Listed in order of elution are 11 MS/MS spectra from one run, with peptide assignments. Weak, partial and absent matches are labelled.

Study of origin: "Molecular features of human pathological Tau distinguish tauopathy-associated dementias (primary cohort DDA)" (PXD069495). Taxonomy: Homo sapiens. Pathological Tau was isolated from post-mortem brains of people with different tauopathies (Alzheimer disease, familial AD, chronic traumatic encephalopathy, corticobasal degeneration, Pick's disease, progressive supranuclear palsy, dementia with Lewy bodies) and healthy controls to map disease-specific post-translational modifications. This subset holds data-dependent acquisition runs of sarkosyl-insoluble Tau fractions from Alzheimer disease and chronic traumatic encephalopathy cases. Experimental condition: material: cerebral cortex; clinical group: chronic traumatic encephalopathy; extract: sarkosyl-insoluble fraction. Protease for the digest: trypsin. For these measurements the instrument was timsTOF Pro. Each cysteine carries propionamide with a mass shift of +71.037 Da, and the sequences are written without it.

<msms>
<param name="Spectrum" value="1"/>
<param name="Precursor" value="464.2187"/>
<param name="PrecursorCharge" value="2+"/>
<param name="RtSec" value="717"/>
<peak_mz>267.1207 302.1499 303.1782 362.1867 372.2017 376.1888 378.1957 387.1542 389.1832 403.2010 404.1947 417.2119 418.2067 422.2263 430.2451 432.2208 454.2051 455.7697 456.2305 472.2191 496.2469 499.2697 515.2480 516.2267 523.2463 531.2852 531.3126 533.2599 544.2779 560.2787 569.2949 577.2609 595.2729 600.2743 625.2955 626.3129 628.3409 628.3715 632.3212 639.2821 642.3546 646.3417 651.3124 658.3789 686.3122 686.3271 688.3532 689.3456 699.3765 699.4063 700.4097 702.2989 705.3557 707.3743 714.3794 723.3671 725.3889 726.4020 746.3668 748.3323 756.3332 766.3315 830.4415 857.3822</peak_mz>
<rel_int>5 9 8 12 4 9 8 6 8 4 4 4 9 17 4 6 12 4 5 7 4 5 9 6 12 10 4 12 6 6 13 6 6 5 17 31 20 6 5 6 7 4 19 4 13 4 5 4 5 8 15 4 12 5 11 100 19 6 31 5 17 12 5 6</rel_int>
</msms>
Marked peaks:
422.2263  y4
569.2949  y5 +F
626.3129  y6 +G
723.3671  y7 +P
362.1867  y7^2
705.3557  y7-H2O
302.1499  PGF internal
389.1832  PGFS internal
577.2609  PGFSTS internal
Likeliest peptide: GM(+15.99)PGFSTSK (80%); anything else (20%)
Neutral mass: 926.423 Da

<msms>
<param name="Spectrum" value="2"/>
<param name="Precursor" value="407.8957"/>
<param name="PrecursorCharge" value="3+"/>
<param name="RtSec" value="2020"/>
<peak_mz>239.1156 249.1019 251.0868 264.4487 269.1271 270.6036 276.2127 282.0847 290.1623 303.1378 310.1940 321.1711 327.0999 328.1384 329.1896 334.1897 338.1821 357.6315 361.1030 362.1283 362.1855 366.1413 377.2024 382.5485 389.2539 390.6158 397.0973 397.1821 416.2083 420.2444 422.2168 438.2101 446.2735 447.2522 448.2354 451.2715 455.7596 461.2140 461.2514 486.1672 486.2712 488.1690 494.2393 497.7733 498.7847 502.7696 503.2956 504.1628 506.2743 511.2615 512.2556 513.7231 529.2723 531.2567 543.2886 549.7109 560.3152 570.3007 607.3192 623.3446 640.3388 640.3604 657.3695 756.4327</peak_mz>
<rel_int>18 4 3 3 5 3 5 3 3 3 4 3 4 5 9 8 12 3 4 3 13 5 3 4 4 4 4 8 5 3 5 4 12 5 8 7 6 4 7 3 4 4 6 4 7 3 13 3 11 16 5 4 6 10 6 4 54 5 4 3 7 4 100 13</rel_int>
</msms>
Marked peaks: none
Likeliest peptide: no reliable match
Neutral mass: 1220.665 Da

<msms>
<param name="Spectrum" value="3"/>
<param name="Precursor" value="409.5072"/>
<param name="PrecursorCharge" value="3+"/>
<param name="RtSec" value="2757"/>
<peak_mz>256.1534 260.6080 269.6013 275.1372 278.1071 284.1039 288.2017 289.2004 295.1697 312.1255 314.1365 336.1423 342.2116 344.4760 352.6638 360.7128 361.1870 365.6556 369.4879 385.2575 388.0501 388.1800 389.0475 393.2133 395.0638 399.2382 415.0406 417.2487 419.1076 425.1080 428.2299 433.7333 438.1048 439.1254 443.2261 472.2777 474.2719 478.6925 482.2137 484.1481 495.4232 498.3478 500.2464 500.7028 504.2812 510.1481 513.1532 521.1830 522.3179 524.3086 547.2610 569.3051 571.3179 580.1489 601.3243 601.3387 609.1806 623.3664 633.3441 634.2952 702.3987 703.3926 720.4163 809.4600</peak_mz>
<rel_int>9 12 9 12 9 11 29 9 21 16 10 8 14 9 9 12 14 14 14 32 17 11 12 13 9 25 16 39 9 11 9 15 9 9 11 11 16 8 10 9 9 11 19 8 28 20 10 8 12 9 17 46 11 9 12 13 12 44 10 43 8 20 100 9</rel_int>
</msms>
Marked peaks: none
Likeliest peptide: unidentified
Neutral mass: 1225.500 Da

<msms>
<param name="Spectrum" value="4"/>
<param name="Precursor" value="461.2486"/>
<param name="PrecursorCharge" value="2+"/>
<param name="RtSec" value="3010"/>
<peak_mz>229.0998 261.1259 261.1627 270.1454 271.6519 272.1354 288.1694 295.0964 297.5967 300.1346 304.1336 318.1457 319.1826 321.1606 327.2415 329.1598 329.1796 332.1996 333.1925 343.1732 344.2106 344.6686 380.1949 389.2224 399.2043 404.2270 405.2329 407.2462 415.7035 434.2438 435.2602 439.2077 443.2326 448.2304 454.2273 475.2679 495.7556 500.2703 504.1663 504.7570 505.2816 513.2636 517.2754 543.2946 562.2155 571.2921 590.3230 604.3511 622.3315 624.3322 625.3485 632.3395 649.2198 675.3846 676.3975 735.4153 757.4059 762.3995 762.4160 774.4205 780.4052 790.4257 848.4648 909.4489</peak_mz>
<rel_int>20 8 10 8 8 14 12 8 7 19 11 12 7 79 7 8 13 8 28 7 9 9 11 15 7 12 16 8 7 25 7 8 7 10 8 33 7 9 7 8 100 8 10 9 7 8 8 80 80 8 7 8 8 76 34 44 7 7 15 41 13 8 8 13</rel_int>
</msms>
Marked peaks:
475.2679  y4
774.4205  y7 +IAD
261.1627  b2 +FI
332.1996  b3 +A
632.3395  b6 +DGK
272.1354  y2-H2O
604.3511  a6
Likeliest peptide: FIADGKDR (55%); anything else (45%)
Neutral mass: 920.483 Da

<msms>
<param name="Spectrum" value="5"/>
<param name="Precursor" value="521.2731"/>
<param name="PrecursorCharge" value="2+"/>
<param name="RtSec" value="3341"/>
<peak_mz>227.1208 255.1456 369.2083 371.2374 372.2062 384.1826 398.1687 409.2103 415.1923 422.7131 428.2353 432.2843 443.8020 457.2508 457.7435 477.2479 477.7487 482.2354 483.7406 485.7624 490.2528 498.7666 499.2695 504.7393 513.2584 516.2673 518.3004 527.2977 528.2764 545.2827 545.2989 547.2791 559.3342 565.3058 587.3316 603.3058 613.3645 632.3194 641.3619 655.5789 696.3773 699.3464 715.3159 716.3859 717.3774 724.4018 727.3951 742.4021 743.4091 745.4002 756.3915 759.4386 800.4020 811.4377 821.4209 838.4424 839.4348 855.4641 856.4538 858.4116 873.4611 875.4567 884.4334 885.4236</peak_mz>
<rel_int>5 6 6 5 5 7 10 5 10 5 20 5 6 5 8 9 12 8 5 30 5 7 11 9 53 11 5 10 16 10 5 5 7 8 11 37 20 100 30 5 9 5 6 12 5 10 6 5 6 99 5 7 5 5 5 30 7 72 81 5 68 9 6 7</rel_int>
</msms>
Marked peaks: none
Likeliest peptide: not identified
Neutral mass: 1040.532 Da

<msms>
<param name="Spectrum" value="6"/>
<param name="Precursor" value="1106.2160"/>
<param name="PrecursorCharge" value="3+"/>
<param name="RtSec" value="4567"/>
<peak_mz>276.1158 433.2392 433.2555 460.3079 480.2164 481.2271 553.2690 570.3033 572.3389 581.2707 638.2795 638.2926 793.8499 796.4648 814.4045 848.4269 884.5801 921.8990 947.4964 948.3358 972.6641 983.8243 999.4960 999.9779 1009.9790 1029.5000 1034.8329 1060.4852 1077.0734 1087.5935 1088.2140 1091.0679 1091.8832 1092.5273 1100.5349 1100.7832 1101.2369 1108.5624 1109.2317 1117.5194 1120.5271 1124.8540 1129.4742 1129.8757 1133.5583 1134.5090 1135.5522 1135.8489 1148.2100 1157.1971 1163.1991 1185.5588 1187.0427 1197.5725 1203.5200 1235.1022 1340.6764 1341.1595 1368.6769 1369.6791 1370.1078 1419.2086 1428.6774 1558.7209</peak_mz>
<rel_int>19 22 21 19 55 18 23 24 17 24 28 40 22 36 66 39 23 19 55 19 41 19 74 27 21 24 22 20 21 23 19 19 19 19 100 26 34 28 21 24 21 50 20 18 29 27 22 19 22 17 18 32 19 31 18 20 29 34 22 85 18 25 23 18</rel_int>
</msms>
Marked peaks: none
Likeliest peptide: no peptide assigned
Neutral mass: 3315.626 Da

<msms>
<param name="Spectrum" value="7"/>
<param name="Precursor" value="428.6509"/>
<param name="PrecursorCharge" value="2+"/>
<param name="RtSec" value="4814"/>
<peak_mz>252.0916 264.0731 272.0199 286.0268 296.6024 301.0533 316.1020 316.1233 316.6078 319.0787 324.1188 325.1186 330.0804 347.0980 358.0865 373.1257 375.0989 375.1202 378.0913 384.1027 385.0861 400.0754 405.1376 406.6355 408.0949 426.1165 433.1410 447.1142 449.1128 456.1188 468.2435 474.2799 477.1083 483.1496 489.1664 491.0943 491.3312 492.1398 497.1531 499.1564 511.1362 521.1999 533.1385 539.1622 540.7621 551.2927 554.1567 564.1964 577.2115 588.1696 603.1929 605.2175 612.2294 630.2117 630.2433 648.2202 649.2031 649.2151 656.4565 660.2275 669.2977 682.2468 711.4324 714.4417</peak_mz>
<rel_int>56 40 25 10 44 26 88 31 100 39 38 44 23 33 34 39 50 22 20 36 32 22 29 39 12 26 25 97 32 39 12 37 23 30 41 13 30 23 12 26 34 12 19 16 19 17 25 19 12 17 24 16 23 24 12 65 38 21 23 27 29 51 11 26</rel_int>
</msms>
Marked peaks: none
Likeliest peptide: unassigned
Neutral mass: 855.287 Da

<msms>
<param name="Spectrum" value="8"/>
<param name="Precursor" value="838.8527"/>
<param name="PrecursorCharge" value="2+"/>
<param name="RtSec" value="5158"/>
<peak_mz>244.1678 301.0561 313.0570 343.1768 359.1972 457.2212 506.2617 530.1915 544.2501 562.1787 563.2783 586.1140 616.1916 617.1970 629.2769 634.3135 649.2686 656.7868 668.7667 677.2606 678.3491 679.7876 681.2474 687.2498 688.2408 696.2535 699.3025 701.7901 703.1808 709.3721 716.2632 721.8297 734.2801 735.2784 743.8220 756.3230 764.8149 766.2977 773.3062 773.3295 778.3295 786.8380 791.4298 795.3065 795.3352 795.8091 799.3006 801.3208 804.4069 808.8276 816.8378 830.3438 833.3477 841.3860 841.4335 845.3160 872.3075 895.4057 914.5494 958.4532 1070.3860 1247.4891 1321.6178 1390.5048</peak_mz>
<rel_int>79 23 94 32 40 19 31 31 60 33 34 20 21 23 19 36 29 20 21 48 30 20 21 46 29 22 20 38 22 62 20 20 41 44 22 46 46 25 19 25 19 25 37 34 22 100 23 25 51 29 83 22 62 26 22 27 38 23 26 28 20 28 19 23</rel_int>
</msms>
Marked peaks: none
Likeliest peptide: none found
Neutral mass: 1675.691 Da

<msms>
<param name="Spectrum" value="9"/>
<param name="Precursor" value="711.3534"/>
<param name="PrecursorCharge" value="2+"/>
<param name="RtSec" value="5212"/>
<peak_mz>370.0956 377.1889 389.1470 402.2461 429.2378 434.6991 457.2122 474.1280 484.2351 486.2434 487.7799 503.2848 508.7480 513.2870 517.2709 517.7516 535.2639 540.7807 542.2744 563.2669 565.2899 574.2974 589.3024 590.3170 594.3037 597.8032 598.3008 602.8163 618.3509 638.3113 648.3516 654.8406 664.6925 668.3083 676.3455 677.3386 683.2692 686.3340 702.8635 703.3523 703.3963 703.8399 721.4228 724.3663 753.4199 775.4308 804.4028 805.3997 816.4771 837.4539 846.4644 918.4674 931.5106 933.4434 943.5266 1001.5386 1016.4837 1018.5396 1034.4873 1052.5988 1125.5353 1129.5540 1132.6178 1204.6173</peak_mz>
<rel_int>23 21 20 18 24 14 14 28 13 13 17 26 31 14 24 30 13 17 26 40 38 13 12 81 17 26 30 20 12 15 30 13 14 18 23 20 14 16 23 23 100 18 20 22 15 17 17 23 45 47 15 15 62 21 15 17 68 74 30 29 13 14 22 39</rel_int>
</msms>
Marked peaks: none
Likeliest peptide: no confident match
Neutral mass: 1420.692 Da
Part of the spectrum fits: SEWSDLLSDLQK [z=2] - y4 503.2848, y5 590.3170, y6 703.3963, y7 816.4771, y8 931.5106, y9 1018.5396, y10 1204.6173

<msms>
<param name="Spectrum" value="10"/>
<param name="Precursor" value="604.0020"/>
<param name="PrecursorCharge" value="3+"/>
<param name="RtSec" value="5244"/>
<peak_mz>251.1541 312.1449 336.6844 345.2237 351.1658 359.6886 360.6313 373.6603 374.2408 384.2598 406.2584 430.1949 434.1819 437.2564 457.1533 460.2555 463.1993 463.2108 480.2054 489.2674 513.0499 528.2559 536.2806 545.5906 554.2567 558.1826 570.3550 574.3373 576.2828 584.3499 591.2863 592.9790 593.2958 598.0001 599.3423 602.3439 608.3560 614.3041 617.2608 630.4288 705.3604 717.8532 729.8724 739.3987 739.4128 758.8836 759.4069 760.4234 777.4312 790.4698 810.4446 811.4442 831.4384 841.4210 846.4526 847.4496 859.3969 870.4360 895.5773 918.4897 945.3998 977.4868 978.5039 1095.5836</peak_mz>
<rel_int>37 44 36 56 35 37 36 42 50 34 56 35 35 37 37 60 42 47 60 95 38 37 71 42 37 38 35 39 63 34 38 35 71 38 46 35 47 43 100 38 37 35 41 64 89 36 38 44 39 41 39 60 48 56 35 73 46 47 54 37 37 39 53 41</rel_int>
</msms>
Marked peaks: none
Likeliest peptide: no reliable match
Neutral mass: 1808.984 Da

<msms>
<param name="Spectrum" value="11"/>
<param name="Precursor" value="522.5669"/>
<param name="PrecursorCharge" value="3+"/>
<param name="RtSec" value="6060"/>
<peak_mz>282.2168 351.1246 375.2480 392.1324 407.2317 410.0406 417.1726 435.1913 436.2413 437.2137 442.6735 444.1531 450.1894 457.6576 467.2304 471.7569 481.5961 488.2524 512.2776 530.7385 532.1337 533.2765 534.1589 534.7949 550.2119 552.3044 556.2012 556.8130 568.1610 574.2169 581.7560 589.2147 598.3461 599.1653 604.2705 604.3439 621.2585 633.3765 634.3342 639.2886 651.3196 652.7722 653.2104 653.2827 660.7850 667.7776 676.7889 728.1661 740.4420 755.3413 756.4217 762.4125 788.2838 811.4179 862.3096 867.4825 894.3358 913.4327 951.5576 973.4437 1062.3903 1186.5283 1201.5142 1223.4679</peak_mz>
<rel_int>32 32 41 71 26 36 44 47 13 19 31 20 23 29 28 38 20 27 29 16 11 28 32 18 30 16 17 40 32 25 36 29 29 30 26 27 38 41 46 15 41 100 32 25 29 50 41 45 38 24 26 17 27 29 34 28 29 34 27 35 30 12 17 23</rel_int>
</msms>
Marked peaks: none
Likeliest peptide: no peptide assigned
Neutral mass: 1564.679 Da